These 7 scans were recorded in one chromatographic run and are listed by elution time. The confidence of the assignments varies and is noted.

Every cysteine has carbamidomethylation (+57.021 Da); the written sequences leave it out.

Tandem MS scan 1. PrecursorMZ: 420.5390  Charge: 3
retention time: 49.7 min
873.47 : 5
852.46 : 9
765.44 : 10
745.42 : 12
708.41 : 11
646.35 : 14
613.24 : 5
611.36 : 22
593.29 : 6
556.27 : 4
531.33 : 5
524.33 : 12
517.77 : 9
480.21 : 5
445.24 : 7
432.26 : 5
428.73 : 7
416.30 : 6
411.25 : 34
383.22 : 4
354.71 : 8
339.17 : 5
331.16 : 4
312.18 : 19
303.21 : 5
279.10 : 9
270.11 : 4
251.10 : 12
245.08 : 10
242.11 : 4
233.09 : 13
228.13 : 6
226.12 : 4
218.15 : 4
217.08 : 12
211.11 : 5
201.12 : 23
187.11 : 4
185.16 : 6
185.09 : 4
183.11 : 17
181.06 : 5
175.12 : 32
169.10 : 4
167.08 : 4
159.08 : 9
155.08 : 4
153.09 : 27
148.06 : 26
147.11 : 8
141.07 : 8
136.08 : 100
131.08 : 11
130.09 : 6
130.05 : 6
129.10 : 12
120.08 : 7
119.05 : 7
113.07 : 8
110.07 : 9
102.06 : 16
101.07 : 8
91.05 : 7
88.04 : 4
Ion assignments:
imm D 88.04
imm E 102.06
imm H 110.07
imm Y 136.08
internal GP 155.08
internal PS-H2O 167.08
y1 175.12
internal SI-H2O 183.11
internal PS 185.09
internal SI 201.12
internal ES 217.08
internal SGP 242.11
internal DE 245.08
a2 251.10
b2 279.10
y2 312.18
y6 2+ 354.71
y7 2+ 383.22
y3 411.25
y4 524.33
y5 611.36
y6 708.41
y7 765.44
y8 852.46
Assignment: YDESGPSIVHR, 0.99
Calculated mass: 1258.5942 Da; Explained intensity: 56%

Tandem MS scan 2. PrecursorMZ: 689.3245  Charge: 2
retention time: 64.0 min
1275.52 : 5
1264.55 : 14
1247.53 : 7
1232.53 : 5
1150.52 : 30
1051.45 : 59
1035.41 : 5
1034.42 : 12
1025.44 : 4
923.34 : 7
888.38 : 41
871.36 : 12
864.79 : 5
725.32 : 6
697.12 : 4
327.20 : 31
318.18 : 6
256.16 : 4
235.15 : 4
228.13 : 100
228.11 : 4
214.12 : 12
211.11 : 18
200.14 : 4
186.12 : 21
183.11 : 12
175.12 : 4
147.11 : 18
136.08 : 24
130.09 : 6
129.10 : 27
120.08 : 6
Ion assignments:
y1-H2O 129.10
y1-NH3 130.09
imm Y 136.08
y1 147.11
internal NV-CO 186.12
a2 200.14
b2-NH3 211.11
internal NV 214.12
b2 228.13
y3 318.18
b3 327.20
y7 725.32
y8-NH3 871.36
y8 888.38
y9-NH3 1034.42
y9 1051.45
y10 1150.52
y11-NH3 1247.53
y11 1264.55
Assignment: INVYYNEAAGNK with a sodium ion in place of a proton (+21.982 Da) (unlocalised), 0.90
Protein: Tubulin beta-2A chain (Tubb2a, Q7TMM9)

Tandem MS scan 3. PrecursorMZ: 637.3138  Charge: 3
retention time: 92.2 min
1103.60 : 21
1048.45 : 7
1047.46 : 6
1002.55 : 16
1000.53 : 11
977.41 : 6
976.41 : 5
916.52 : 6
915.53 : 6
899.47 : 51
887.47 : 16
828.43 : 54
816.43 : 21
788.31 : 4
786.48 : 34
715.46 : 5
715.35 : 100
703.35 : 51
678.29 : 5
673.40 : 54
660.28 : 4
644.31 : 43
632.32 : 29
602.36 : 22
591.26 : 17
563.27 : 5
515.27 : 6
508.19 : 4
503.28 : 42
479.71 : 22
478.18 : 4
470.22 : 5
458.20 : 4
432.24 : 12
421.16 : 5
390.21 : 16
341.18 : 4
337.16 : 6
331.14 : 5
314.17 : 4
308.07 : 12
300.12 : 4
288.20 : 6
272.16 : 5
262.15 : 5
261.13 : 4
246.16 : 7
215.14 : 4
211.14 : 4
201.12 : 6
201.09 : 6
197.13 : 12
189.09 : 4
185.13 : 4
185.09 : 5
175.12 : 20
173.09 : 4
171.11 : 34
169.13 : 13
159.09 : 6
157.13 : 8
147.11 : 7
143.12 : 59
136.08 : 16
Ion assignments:
a2 143.12
imm W 159.09
b2 171.11
y1 175.12
y2 246.16
b3 331.14
internal CM[+15.9949]L 421.16
y3 432.24
b4 478.18
y4 503.28
internal CM[+15.9949]LS 508.19
a5 563.27
b5 591.26
y5 632.32
b6-H2O 660.28
b6 678.29
b9-H2O 976.41
b9-NH3 977.41
b10-H2O 1047.46
b10-NH3 1048.45
Assignment: AVCM[+15.9949]LSNTTAIVEAWAR as its M+1 isotope, 0.95
Calculated mass: 1907.9234 Da; Explained intensity: 28%; Protein: Tubulin alpha chain-like 3 (Tubal3, Q3UX10)

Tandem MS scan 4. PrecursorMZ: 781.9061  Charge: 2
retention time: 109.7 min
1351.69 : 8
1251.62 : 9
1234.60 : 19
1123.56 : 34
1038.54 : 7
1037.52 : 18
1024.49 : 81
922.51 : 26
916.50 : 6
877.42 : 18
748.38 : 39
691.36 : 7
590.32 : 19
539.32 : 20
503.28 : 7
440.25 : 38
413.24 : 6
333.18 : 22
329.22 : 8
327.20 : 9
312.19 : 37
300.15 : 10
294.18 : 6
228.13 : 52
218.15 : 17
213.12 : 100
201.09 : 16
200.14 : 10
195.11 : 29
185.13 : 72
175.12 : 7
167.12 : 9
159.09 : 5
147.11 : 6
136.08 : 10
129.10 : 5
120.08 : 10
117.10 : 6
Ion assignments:
imm F 120.08
y1-H2O 129.10
y1 147.11
a2 185.13
b2-H2O 195.11
y2-H2O 200.14
b2 213.12
y2 218.15
internal VQ 228.13
b3-H2O 294.18
internal IDA 300.15
b3 312.19
internal VVQ 327.20
y3 333.18
b4 440.25
y5 503.28
b5 539.32
y6 590.32
y7 691.36
y8 748.38
y9 877.42
y10 1024.49
y11 1123.56
y12-NH3 1234.60
y12 1251.62
Assignment: [+42.0106]-AVVQVFEGTSGIDAK, 0.90
Calculated mass: 1561.7988 Da; Explained intensity: 84%; Protein: V-type proton ATPase subunit B, brain isoform (Atp6v1b2, P62814)

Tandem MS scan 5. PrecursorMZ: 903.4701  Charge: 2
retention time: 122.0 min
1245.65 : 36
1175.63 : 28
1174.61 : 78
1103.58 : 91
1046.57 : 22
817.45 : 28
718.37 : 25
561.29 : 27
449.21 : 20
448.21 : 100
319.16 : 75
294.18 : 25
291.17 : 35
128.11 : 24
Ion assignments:
a1 128.11
a2 291.17
b2 319.16
b3 448.21
b4 561.29
y8 817.45
y11 1046.57
y12 1103.58
y13 1174.61
y14 1245.65
Assignment: [+42.0106]-IYELAAGGTAVGTGLNTR, 0.35

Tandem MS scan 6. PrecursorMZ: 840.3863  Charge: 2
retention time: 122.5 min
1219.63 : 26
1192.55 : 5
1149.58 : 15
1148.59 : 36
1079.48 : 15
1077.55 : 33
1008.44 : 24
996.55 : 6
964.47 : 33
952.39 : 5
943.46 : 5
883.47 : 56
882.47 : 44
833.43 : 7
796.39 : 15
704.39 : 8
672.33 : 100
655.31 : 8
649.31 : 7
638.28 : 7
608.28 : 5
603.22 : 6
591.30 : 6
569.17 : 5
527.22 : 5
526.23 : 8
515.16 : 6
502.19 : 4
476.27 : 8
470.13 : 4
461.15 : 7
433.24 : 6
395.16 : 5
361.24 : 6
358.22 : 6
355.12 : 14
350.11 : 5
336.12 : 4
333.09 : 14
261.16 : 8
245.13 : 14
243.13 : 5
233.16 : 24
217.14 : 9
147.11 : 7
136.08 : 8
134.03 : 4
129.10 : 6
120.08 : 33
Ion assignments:
y1-H2O 129.10
y1 147.11
b3 333.09
y3 361.24
b4 461.15
y4 476.27
b5-NH3 515.16
y5 591.30
b6 603.22
y6 704.39
y7 833.43
y8 964.47
y9 1077.55
y10 1148.59
y11 1219.63
Assignment: CGN[+0.9840]QAAIMELDDTLK, 0.98
Calculated mass: 1678.7542 Da; Explained intensity: 30%

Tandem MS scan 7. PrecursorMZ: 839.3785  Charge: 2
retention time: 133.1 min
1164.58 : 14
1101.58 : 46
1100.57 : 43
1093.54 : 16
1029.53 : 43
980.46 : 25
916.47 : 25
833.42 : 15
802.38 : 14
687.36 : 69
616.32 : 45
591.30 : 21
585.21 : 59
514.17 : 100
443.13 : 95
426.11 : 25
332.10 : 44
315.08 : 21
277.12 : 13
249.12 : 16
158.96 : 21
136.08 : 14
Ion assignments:
b3-NH3 315.08
b3 332.10
b4-NH3 426.11
b4 443.13
b5 514.17
b6 585.21
y5 591.30
y6-NH3 687.36
y7 833.42
y8-CH4SO 916.47
y8 980.46
y9 1093.54
y10 1164.58
Assignment: CGNQ[-17.0265]AAIM[+15.9949]ELDDTLK, 0.55; else CGN[-17.0265]QAAIM[+15.9949]ELDDTLK, 0.20
The site of the modification is ambiguous.

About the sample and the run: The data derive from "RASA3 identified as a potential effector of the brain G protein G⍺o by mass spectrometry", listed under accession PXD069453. Sample: Mus musculus. The sample: material: whole brain lysate immunoprecipitate; treatment: control IgG IP; extract: gel plug in-gel tryptic digest. Proteolysis: trypsin. Note that the instrument was Q Exactive Plus.